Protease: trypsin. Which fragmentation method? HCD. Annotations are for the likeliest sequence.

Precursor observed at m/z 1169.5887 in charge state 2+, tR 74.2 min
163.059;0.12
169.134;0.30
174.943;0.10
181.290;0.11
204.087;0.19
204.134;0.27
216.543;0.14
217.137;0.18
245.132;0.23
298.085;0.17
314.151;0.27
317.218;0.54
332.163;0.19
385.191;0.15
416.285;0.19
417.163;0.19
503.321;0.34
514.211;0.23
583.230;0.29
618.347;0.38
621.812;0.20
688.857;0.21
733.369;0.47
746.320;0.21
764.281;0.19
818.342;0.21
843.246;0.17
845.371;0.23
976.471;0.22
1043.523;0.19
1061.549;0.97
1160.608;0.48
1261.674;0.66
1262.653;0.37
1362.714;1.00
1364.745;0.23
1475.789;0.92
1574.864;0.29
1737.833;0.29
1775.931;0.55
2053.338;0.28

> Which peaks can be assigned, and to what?
204.134: y2, 317.218: y3, 416.285: y4, 503.321: y5, 618.347: y6, 733.369: y7, 1061.549: y10, 1160.608: y11, 1261.674: y12, 1362.714: y13, 1475.789: y14, 1574.864: y15, 1775.931: y18, 245.132: b2, 332.163: b3, 976.471: b10, 1043.523: y10-H2O, 314.151: b3-H2O, 385.191: b4-H2O, 845.371: b9-H2O, 217.137: a2, 417.163: DDSV internal

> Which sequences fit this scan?
LMSAC[Carbamidomethyl]GGSVLTTVSQIDDSVLGK
Match probability: 0.99
Close rivals: none in contention

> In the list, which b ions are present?
b2, b3 and b10.

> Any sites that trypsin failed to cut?
No.

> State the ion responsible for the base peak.
Identity of m/z 1362.714: y13 - the last 13 residues (TTVSQIDDSVLGK), charge 1+.

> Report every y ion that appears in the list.
y2, y3, y4, y5, y6, y7, y10, y11, y12, y13, y14, y15 and y18.